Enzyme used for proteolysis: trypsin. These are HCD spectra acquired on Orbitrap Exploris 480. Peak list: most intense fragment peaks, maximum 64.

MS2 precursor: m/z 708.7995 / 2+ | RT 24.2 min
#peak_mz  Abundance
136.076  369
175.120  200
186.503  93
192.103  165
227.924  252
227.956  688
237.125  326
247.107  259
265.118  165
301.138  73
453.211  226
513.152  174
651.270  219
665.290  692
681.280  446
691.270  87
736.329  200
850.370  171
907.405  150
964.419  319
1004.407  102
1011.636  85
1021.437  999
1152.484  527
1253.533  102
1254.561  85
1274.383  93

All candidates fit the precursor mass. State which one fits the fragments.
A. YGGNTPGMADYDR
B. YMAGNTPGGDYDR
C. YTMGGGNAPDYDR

Answer C: YTMGGGNAPDYDR. Matched b and y ions: 3 for A, 3 for B and 11 for C.

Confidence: 0.99
Identified fragments: Y immonium (136.076) | y1 (175.120) | a2 (237.125) | b2-H2O (247.107) | b2 (265.118) | y3 (453.211) | y5 (665.290) | y6 (736.329) | y7 (850.370) | y8 (907.405) | y9 (964.419) | y10-NH3 (1004.407) | y10 (1021.437) | y11 (1152.484) | y12 (1253.533)